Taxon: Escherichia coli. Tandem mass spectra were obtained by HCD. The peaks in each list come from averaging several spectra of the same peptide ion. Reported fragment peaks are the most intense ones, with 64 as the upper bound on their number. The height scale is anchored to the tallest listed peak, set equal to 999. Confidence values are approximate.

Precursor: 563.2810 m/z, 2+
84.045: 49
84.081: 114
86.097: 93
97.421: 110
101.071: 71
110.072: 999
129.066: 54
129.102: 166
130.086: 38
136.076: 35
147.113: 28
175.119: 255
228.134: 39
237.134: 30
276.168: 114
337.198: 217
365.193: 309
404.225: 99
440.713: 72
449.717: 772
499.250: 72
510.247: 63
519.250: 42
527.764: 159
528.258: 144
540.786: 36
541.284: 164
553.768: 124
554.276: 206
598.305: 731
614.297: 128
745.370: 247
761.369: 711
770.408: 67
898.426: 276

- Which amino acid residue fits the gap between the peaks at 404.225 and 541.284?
  Observed difference: 137.059. Matching residue: histidine (H). Residue mass: 137.059.

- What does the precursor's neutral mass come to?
  1124.547 Da, found by subtracting 1.00728 from the m/z and multiplying the difference by 2.

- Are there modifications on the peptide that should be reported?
  Yes, this peptide has oxidation on F5.

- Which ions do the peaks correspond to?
  175.119 y1+, 276.168 y2+, 404.225 y3+, 541.284 y4+, 598.305 y5+, 761.369 y6+, 898.426 y7+, 449.717 y7++, 499.250 y8++, 527.764 y9++, 129.066 b2+, 228.134 b3+, 365.193 b4+, 528.258 b5+, 440.713 y7-H2O++, 519.250 y9-NH3++, 510.247 b5-H2O+, 101.071 a2+, 337.198 a4+, 554.276 prec-H2O++, 237.134 int(VH), 84.045 Q-NH3 immonium, 110.072 H immonium

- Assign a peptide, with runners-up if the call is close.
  {"AGVHF[+15.9949]GHQTR": "very high"}